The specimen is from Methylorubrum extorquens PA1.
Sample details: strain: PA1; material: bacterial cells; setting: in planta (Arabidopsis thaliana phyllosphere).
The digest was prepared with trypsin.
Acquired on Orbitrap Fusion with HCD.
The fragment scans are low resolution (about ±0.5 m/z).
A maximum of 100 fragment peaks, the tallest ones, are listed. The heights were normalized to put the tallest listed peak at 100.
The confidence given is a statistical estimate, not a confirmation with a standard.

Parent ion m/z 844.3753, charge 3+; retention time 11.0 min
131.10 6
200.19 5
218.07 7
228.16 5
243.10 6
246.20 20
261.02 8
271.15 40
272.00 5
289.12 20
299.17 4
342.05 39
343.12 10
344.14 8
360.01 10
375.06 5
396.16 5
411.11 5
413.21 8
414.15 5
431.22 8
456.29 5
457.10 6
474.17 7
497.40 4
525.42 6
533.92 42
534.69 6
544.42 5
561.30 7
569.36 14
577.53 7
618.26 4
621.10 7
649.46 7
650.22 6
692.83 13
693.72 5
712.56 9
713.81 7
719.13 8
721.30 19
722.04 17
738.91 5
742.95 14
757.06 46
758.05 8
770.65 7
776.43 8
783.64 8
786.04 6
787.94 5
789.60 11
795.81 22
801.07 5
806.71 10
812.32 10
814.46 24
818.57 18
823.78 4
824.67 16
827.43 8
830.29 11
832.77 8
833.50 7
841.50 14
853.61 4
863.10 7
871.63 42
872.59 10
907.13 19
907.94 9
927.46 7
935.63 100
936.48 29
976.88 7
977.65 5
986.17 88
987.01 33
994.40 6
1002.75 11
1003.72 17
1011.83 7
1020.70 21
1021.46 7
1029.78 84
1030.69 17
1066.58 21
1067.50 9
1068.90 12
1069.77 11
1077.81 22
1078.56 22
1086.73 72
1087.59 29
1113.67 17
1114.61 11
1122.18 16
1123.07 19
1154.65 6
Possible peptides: {"(carb)-SGTANSTGANDAGSGSSPGASGKGHEAR": "80%"}
Neutral mass: 2530.104 Da
Peak annotations:
* 131.10 = b1
* 228.16 = y2-18
* 246.20 = y2
* 271.15 = b3-18
* 289.12 = b3
* 342.05 = b4-18
* 474.17 = b5
* 533.92 = y11(2+)
* 561.30 = b6
* 569.36 = y5
* 649.46 = y14(2+)
* 692.83 = y15(2+)
* 712.56 = y16-18(2+)
* 721.30 = y16(2+)
* 757.06 = y17(2+)
* 814.46 = y18(2+)
* 841.50 = y8
* 871.63 = y19(2+)
* 907.13 = y20(2+)
* 935.63 = y21(2+)
* 986.17 = y22(2+)
* 1020.70 = y23-18(2+)
* 1029.78 = y23(2+)
* 1066.58 = y11
* 1067.50 = y11 iso1
* 1086.73 = y24(2+)
* 1122.18 = y25(2+)